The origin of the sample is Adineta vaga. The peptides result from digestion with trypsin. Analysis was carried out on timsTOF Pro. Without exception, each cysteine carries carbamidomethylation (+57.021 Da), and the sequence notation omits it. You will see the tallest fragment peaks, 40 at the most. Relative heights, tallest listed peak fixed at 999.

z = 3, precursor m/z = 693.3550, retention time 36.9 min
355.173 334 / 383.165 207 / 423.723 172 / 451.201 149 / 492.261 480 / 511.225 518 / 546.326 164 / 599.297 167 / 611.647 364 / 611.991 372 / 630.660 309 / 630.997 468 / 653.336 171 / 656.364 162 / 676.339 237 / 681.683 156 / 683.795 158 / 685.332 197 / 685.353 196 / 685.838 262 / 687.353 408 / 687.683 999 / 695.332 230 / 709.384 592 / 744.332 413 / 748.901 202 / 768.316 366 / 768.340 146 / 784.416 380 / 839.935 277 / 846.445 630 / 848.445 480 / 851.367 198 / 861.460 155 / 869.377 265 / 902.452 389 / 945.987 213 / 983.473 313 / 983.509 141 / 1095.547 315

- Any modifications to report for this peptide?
  Modifications to report: none.

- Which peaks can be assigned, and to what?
  y5 (546.326), y6 +Y (709.384), y7 +H (846.445), y7²⁺ (423.723), y8 +H (983.509), y8²⁺ (492.261), y13²⁺ (748.901), y14²⁺ +A (784.416), y15²⁺ +Q (848.445), y17³⁺ +GH (630.660), b4 (383.165), b5 +Q (511.225), b8 +AAD (768.316), b9 +T (869.377), b11 +IL (1095.547), b13²⁺ +HH (685.332), y15-NH3²⁺ (839.935), b9-H2O (851.367), b13-H2O²⁺ (676.339), a4 (355.173), prec-H2O³⁺ (687.353), prec-NH3³⁺ (687.683), y17³⁺ M+1 (630.997), b13²⁺ M+1 (685.838)

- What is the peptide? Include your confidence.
  1. STGHQAADTILHHYLGQTK - high